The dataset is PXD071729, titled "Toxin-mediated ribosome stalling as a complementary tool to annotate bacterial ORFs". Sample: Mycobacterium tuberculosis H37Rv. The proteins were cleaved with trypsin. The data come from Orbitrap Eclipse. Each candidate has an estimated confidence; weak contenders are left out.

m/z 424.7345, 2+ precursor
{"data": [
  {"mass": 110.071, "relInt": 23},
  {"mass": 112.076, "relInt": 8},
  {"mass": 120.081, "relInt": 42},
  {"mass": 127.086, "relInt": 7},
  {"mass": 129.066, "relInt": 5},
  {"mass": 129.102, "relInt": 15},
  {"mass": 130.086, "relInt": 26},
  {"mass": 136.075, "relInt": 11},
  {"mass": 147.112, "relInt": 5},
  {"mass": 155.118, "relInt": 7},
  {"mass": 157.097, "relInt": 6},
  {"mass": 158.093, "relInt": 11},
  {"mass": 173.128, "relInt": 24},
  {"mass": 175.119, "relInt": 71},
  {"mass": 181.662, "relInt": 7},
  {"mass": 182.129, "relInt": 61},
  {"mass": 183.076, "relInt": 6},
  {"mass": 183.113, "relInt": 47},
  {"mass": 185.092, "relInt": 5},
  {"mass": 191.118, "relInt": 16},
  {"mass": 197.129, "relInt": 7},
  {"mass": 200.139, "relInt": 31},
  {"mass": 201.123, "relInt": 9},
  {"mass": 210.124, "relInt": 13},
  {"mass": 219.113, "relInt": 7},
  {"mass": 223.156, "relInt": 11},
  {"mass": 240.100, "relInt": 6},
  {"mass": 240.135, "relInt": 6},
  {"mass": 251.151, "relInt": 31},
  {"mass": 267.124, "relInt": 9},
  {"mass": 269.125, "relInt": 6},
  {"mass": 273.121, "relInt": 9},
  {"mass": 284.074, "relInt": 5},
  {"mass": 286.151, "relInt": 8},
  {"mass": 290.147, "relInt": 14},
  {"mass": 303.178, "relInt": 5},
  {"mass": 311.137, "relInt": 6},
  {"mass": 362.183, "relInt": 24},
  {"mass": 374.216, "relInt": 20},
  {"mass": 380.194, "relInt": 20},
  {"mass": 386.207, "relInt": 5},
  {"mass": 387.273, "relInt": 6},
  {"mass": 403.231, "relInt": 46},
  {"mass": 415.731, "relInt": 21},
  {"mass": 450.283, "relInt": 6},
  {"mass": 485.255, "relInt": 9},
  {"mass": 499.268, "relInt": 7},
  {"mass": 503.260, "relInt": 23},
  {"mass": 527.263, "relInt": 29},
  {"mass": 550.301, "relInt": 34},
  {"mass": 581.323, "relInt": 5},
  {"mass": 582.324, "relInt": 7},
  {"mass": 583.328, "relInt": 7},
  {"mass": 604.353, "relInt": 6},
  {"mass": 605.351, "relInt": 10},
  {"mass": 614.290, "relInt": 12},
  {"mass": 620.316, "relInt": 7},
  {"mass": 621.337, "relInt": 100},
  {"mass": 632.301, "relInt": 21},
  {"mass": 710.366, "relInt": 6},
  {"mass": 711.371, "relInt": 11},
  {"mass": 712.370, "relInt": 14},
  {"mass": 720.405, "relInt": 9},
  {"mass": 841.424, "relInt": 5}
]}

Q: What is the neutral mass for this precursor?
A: A neutral mass of 847.454 Da follows from (m/z − 1.00728) × 2.

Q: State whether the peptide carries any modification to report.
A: No.

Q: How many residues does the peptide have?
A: Length: 7 residues.

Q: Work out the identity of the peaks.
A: y1 (175.119); y2 (290.147); y3 (403.231); y4 (550.301); y5 (621.337); y6 (720.405); y1-NH3 (158.093); y2-NH3 (273.121); y3-NH3 (386.207); b2-H2O (210.124); a2 (200.139); p-H2O^2 (415.731); F immonium (120.081)

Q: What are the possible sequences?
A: QVAFLDR [0.99]
Probable co-eluting peptide: HLEFIEEAQR (3+, m/z 424.55): b2 (251.151); y2 (303.178); y3 (374.216); b3 (380.194); y4 (503.260); b4 (527.263); y5 (632.301)